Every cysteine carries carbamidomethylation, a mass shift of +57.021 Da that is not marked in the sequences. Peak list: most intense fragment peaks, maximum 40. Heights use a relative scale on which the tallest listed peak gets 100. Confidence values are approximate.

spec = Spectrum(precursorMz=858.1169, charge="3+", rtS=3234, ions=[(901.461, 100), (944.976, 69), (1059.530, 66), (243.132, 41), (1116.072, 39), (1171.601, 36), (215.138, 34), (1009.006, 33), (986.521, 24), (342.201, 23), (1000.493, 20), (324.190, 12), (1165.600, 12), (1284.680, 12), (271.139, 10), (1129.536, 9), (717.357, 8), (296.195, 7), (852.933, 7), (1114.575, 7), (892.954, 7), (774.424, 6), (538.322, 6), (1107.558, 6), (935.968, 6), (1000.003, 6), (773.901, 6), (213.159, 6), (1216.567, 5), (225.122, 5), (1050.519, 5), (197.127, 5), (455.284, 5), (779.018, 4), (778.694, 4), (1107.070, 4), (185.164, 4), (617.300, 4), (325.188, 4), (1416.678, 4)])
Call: EIVLTQSPGTLSLSPGERATLSCR, probability 0.90
Theoretical neutral mass: 2571.3327 Da | Backbone bonds with an ion: 10 of 23 | Protein match: Immunoglobulin kappa variable 3-20 (IGKV3-20, P01619) | Taxon: Homo sapiens | Observed mass: 2571.329 Da
Peak labels:
617.300	y11^2+
717.357	y13^2+
773.901	y14^2+
852.933	y16^2+
901.461	y17^2+
944.976	y18^2+
1009.006	y19^2+
1059.530	y20^2+
1116.072	y21^2+
1165.600	y22^2+
243.132	b2
342.201	b3
455.284	b4
1129.536	y10-NH3
1216.567	y11-NH3
1416.678	y13-NH3
892.954	y17-NH3^2+
935.968	y18-H2O^2+
1000.003	y19-H2O^2+
1000.493	y19-NH3^2+
1050.519	y20-H2O^2+
1107.070	y21-H2O^2+
1107.558	y21-NH3^2+
225.122	b2-H2O
324.190	b3-H2O
538.322	b5-H2O
215.138	a2
185.164	int. IV-CO
213.159	int. IV

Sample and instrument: The sample is from Homo sapiens. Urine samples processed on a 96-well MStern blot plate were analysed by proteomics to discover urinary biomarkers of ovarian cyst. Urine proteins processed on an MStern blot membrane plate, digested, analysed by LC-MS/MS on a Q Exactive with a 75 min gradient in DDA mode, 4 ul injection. The sample: material: urine; method: MStern blot, Q Exactive, 75 min gradient, DDA. Note that fragmentation was by HCD.